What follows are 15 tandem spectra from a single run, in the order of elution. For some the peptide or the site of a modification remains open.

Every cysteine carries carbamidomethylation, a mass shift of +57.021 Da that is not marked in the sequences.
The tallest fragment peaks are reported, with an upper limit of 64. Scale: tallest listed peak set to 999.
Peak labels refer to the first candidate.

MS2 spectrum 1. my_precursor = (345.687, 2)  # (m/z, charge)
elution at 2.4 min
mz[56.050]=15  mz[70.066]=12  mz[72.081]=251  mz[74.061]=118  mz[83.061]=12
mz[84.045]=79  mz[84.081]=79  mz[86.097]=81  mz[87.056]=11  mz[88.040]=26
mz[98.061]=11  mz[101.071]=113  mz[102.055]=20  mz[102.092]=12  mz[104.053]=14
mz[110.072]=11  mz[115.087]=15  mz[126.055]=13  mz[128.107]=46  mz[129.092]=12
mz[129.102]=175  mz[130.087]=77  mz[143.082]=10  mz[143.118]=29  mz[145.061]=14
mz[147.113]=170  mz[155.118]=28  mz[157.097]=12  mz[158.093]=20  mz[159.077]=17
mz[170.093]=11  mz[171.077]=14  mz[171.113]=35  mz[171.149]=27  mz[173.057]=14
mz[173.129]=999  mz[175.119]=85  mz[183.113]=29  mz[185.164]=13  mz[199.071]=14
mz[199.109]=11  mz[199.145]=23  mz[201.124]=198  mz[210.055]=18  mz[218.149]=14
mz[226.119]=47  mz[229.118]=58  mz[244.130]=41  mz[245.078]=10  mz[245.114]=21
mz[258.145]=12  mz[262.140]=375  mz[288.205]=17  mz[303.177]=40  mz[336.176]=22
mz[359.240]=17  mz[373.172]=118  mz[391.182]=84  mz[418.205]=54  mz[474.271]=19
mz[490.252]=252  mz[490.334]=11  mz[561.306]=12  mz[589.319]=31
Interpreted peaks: nothing assigned
Ranked matches: unidentified
Neutral mass: 689.359 Da

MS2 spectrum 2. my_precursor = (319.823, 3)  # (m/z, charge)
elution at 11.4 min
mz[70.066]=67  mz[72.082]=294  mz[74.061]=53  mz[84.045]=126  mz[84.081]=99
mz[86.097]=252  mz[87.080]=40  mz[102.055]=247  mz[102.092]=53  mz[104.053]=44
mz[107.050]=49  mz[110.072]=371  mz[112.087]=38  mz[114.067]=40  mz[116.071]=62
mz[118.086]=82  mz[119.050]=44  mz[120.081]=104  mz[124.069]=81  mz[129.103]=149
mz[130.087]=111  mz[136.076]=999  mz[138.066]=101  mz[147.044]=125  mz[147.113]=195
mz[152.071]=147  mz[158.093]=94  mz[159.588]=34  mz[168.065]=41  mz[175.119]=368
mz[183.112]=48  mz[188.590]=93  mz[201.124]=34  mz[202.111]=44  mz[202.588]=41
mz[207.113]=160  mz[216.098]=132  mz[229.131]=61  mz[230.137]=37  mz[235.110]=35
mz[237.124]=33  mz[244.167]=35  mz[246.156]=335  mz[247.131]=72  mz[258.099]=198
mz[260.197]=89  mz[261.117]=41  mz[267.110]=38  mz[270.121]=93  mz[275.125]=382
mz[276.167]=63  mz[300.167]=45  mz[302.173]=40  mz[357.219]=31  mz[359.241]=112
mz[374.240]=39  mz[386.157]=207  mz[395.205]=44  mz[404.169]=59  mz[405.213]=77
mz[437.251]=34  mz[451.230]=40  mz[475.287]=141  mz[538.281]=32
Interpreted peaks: nothing assigned
Ranked matches: unknown
Neutral mass: 956.447 Da

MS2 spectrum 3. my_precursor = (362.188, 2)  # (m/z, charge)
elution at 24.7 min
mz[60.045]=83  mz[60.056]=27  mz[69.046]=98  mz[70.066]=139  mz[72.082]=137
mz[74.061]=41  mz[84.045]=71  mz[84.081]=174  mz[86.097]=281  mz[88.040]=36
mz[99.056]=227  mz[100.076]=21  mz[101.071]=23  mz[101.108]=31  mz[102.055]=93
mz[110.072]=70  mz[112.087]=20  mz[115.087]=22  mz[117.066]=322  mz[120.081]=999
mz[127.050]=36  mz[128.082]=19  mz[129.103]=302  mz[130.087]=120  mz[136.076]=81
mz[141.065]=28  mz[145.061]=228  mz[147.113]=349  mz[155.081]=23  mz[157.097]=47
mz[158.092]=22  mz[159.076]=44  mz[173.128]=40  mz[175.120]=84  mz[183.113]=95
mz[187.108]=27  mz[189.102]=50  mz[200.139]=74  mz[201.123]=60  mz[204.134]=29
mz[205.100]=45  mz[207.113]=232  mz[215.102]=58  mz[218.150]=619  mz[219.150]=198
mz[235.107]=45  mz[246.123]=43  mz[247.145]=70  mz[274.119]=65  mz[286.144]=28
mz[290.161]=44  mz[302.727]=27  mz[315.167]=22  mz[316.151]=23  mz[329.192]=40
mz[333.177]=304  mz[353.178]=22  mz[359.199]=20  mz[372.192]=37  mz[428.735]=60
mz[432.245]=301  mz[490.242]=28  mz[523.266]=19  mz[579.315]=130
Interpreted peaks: [(147.113, "y1"), (218.150, "y2"), (333.177, "y3"), (432.245, "y4"), (579.315, "y5"), (290.161, "y5++"), (145.061, "b2"), (129.103, "y1-H2O"), (130.087, "y1-NH3"), (200.139, "y2-H2O"), (201.123, "y2-NH3"), (315.167, "y3-H2O"), (316.151, "y3-NH3"), (127.050, "b2-H2O"), (274.119, "b3-H2O"), (117.066, "a2"), (353.178, "precursor-H2O++"), (187.108, "int. VD-CO"), (207.113, "int. SF-CO"), (215.102, "int. VD"), (219.150, "int. FV-CO"), (235.107, "int. SF"), (247.145, "int. FV"), (60.045, "Imm-S"), (72.082, "Imm-V"), (84.081, "Imm-K-NH3"), (88.040, "Imm-D"), (101.108, "Imm-K"), (120.081, "Imm-F")]
Ranked matches:
1. GSFVDAK [0.90]
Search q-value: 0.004 | Species: Caenorhabditis elegans | Neutral mass: 722.361 Da | Order not fixed by the main ion series: G1-S2

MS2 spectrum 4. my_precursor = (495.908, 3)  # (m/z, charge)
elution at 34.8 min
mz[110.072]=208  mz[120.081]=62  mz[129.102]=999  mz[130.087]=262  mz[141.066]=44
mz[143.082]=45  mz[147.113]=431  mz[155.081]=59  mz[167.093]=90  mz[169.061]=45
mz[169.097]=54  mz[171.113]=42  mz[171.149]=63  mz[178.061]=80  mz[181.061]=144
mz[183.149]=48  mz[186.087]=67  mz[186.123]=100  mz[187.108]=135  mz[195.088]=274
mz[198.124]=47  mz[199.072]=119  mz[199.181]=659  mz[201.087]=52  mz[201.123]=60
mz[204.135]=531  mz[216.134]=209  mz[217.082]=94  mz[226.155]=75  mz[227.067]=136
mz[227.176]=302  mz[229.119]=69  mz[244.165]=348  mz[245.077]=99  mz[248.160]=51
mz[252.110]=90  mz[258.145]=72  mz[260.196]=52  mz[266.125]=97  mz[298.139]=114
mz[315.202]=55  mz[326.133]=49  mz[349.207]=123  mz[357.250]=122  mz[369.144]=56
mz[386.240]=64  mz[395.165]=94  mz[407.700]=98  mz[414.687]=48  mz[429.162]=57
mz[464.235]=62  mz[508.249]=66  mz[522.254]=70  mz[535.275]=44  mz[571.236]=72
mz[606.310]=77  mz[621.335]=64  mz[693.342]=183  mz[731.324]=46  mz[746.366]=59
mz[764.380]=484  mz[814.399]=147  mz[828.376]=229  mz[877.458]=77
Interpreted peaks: nothing assigned
Ranked matches: no confident match
Neutral mass: 1484.702 Da
Several fragments fit a peptide of similar m/z: LLASAADTTK (2+, m/z 495.78): y1 147.113, b2 227.176, y2 248.160, y3 349.207, y4 464.235, y5 535.275, y6 606.310, y7 693.342, y8 764.380, y9 877.458

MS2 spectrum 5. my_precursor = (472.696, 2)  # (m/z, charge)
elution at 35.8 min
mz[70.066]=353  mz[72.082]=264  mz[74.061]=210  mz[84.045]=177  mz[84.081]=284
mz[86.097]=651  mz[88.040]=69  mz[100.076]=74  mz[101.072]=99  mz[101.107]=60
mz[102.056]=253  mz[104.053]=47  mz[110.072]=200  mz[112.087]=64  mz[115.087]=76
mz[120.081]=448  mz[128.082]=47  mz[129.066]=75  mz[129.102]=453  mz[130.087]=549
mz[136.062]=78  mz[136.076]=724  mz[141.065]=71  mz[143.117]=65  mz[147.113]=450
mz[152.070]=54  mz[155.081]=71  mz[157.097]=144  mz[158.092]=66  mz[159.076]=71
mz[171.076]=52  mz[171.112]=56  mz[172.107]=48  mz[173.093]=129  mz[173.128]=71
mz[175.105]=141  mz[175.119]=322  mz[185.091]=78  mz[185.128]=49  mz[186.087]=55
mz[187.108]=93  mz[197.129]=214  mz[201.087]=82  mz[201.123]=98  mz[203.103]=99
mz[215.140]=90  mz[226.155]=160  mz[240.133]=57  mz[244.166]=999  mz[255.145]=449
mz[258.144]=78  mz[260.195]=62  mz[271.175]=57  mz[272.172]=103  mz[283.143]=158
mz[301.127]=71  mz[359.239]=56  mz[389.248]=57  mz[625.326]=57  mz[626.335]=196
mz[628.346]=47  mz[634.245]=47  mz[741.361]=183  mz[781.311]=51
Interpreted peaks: [(147.113, "y1"), (244.166, "y2"), (634.245, "y5"), (781.311, "y6"), (129.102, "y1-H2O"), (130.087, "y1-NH3"), (226.155, "y2-H2O"), (283.143, "a2"), (70.066, "Imm-P"), (84.081, "Imm-K-NH3"), (88.040, "Imm-D"), (101.107, "Imm-K"), (120.081, "Imm-F"), (136.076, "Imm-Y")]
Ranked matches:
1. YFDCDPK [0.55]
Neutral mass: 943.377 Da

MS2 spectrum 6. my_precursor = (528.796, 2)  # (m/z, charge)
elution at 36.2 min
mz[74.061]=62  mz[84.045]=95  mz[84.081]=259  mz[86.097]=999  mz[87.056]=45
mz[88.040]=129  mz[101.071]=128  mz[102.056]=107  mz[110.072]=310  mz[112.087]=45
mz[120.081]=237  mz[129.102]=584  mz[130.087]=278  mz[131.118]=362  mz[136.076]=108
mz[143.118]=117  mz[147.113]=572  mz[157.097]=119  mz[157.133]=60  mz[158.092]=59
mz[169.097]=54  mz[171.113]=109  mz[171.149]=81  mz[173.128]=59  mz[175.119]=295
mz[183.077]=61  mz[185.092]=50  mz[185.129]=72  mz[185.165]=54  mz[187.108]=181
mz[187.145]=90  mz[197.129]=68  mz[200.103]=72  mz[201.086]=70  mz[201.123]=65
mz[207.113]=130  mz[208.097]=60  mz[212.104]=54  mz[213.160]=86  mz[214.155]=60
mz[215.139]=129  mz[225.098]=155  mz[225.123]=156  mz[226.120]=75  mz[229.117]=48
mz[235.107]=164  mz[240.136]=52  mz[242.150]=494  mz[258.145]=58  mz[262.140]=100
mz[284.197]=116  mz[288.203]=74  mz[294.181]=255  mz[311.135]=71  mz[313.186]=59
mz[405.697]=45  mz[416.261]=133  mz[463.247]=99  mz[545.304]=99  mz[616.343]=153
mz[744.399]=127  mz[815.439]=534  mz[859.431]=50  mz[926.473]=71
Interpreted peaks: nothing assigned
Ranked matches: none found
Neutral mass: 1055.577 Da

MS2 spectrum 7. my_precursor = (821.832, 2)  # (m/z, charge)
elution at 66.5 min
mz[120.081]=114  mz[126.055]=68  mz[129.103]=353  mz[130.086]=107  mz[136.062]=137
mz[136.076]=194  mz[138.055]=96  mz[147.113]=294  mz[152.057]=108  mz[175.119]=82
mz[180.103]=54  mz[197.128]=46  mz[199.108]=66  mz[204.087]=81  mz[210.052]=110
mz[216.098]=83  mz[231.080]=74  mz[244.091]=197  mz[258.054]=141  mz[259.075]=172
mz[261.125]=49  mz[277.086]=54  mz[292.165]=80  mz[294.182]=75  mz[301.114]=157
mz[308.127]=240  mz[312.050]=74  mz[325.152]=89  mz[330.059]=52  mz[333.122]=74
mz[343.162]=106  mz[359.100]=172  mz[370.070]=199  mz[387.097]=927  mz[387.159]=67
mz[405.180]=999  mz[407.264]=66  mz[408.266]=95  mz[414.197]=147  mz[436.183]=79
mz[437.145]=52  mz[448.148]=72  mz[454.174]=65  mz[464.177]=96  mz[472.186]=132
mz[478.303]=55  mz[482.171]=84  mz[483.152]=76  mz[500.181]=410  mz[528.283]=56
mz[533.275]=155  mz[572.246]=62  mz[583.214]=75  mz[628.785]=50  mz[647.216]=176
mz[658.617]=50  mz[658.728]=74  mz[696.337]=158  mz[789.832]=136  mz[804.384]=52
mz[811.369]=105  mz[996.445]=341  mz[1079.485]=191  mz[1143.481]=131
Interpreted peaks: nothing assigned
Ranked matches: not identified
Neutral mass: 1641.649 Da

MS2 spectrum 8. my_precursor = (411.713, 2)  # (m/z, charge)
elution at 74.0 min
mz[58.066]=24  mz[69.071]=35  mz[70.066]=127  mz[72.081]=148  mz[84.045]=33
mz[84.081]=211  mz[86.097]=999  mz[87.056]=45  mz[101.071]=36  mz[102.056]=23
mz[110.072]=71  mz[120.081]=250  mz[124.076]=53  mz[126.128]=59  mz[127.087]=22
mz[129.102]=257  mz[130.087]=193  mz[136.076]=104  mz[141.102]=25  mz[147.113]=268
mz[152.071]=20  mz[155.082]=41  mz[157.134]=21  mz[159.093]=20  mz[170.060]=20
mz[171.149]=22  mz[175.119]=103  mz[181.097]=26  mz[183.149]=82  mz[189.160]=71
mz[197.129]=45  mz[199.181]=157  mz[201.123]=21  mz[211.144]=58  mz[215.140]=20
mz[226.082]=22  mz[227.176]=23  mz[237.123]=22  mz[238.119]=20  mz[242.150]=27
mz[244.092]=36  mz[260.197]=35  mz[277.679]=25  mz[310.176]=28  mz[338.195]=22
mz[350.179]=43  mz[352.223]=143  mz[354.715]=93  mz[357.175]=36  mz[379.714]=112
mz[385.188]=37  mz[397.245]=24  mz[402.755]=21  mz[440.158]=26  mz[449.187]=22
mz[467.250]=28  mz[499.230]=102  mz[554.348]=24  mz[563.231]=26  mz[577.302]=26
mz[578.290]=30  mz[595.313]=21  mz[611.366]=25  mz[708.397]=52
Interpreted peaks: nothing assigned
Ranked matches: none found
Neutral mass: 821.411 Da

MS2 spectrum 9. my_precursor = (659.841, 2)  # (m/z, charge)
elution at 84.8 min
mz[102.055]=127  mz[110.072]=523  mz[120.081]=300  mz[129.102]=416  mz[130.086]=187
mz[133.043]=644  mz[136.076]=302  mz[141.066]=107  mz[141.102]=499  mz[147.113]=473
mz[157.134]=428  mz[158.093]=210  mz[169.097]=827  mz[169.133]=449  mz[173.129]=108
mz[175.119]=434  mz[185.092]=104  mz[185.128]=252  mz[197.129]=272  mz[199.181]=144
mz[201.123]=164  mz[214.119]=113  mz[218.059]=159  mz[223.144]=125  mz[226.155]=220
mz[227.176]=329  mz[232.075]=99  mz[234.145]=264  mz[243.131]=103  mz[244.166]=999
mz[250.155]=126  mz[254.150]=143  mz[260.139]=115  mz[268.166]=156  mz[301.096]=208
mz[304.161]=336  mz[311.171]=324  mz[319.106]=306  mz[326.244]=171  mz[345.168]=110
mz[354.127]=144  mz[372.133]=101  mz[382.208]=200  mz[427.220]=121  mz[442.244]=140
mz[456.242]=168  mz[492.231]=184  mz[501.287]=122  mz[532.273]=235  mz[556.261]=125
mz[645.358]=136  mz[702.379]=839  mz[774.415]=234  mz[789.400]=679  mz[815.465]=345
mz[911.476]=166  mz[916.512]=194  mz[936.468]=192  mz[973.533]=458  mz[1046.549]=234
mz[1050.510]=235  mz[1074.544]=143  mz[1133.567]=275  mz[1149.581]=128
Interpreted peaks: nothing assigned
Ranked matches: no confident match
Neutral mass: 1317.667 Da

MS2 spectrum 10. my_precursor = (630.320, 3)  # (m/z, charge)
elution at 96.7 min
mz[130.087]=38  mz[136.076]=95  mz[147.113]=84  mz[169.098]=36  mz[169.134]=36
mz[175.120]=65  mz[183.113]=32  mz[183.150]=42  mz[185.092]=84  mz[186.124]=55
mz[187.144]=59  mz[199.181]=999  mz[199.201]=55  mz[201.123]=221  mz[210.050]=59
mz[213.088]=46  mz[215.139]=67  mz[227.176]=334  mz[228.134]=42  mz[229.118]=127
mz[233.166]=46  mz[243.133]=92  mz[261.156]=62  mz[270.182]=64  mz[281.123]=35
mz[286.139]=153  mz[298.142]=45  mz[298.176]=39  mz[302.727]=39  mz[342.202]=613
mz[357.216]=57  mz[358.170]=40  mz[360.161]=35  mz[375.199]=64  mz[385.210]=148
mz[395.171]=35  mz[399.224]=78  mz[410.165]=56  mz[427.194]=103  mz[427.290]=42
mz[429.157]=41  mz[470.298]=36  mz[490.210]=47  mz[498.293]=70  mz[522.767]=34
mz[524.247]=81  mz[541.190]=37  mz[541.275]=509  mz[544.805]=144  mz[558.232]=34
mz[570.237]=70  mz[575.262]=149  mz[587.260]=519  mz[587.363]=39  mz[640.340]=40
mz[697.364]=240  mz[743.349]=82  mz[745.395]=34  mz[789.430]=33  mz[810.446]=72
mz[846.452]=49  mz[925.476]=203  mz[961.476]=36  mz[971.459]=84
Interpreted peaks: nothing assigned
Ranked matches: unknown
Neutral mass: 1887.938 Da

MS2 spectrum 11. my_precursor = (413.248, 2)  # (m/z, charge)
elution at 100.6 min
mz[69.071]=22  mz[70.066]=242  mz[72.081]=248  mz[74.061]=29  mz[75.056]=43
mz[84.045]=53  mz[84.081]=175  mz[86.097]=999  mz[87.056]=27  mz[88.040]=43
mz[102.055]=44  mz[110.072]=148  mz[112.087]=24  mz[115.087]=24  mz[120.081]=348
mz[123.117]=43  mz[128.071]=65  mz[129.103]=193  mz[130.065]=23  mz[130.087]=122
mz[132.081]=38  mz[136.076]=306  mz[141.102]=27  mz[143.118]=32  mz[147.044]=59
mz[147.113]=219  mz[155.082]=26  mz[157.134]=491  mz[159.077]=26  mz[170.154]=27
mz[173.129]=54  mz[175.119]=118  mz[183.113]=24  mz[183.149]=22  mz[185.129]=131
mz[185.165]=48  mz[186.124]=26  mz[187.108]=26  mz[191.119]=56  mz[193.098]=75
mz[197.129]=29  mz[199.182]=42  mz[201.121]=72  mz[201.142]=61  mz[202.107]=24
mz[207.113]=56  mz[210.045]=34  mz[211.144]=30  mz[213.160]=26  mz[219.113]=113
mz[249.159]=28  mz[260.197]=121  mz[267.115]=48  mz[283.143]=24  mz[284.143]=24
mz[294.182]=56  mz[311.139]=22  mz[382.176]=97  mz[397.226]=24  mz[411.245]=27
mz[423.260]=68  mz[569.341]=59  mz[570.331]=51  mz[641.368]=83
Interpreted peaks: [(147.113, "y1"), (260.197, "y2"), (423.260, "y3"), (570.331, "y4"), (641.368, "y5"), (185.129, "b2"), (129.103, "y1-H2O"), (130.087, "y1-NH3"), (157.134, "a2"), (191.119, "int. AF-CO"), (219.113, "int. AF"), (283.143, "int. FY-CO"), (311.139, "int. FY"), (382.176, "int. AFY"), (84.081, "Imm-K-NH3"), (86.097, "Imm-L/I"), (120.081, "Imm-F"), (136.076, "Imm-Y")]
Ranked matches:
1. ALAFYLK [0.80]
Neutral mass: 824.481 Da

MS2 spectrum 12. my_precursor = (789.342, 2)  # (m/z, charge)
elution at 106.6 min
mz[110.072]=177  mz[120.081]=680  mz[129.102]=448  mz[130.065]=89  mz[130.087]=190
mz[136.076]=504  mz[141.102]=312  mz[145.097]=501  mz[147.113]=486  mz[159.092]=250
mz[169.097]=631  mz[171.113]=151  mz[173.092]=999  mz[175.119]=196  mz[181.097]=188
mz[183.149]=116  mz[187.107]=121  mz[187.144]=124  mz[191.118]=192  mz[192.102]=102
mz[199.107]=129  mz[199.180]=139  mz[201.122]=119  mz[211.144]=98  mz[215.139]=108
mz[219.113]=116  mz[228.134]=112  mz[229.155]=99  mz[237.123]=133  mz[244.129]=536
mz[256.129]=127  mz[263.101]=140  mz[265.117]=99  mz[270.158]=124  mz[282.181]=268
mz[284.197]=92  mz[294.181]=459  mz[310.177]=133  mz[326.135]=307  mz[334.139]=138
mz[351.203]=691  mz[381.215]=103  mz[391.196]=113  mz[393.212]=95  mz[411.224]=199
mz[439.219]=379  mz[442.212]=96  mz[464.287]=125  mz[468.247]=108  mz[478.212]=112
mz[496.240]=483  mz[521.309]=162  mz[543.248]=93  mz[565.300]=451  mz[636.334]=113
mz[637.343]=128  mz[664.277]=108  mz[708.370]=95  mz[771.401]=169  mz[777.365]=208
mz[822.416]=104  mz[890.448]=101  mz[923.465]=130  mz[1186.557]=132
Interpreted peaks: nothing assigned
Ranked matches: no confident match
Neutral mass: 1576.669 Da
Several fragments fit a peptide of similar m/z: TAAFDFTNAAPSAYK (2+, m/z 787.88): y1 147.113, b2 173.092, b3 244.129, y2 310.177, y3 381.215, b4 391.196, y4 468.247, y5 565.300, y6 636.334

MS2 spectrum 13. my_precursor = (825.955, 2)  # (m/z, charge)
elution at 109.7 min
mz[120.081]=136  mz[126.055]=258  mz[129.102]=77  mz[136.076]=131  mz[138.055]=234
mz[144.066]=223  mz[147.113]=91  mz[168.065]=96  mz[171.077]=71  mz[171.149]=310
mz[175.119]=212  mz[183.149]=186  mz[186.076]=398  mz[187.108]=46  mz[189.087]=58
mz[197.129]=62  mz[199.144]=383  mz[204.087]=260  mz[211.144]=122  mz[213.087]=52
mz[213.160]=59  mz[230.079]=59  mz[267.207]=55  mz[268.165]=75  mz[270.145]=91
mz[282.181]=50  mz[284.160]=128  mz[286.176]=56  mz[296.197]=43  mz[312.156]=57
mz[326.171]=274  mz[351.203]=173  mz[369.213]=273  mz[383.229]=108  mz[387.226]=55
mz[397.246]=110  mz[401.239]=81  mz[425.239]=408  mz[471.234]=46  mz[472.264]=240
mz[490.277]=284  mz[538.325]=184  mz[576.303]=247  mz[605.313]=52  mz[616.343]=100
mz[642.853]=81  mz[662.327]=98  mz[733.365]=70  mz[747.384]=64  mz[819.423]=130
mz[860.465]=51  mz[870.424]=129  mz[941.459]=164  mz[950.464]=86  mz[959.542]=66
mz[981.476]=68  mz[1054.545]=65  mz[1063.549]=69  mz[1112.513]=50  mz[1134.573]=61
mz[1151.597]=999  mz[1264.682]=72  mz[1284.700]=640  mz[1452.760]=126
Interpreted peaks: nothing assigned
Ranked matches: no peptide assigned
Neutral mass: 1649.895 Da

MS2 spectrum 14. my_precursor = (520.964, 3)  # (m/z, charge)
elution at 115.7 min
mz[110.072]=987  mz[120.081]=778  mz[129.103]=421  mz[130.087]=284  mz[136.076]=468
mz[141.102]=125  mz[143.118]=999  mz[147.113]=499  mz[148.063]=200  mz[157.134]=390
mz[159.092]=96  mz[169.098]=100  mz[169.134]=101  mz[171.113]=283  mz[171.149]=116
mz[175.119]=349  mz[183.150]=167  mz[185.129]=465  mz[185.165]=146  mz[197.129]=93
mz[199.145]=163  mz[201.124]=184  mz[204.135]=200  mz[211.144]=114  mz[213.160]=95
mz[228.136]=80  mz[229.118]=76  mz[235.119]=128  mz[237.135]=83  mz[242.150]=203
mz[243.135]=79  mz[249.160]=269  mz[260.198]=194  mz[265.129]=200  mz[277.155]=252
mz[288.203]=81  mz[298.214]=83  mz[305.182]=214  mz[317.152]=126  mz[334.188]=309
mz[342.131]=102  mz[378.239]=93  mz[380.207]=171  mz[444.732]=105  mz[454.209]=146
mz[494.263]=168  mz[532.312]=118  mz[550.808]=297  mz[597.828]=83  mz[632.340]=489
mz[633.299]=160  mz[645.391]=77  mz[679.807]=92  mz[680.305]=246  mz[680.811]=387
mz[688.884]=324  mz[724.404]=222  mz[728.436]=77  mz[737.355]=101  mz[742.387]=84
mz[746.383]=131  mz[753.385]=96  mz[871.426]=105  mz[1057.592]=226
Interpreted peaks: [(175.119, "y1"), (380.207, "y6++"), (444.732, "y7++"), (494.263, "y8++"), (550.808, "y9++"), (632.340, "y10++"), (688.884, "y11++"), (724.404, "y12++"), (185.129, "b2"), (298.214, "b3"), (742.387, "y6-NH3"), (871.426, "y7-NH3"), (157.134, "a2"), (136.076, "Imm-Y")]
Ranked matches:
1. LALYLVEGEELRR [0.99]
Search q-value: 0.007 | Species: Caenorhabditis elegans | Neutral mass: 1559.870 Da | Order not fixed by the main ion series: G8-R12

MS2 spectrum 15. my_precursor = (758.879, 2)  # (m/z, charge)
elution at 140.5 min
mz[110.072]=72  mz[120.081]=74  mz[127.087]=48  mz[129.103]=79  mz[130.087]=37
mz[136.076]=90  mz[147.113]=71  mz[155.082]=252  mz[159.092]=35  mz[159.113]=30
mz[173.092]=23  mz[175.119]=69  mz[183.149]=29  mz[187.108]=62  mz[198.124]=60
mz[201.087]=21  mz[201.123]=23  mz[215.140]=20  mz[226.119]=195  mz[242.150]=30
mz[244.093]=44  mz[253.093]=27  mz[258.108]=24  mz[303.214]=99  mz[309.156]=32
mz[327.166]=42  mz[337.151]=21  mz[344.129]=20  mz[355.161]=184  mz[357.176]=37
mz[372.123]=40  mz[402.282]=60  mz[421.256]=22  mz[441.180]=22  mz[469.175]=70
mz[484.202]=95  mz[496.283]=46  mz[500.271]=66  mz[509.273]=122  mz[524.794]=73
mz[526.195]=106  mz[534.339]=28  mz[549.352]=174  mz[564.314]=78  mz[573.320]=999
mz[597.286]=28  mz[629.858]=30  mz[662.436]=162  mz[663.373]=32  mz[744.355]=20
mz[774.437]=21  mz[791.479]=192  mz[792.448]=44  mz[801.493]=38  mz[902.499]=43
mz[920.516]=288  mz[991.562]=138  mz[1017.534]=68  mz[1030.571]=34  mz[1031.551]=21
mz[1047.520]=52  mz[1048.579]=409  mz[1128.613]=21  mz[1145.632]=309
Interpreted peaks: nothing assigned
Ranked matches: none found
Neutral mass: 1515.743 Da

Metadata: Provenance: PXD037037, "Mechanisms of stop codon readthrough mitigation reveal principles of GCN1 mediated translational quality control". Species listed for the study: Caenorhabditis elegans and Homo sapiens. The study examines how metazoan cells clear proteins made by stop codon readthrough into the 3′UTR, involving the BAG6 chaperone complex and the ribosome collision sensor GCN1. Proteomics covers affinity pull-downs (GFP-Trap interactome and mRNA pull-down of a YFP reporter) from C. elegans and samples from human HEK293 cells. Cleavage enzyme: trypsin. Tandem mass spectra were obtained on Q Exactive HF by means of HCD fragmentation.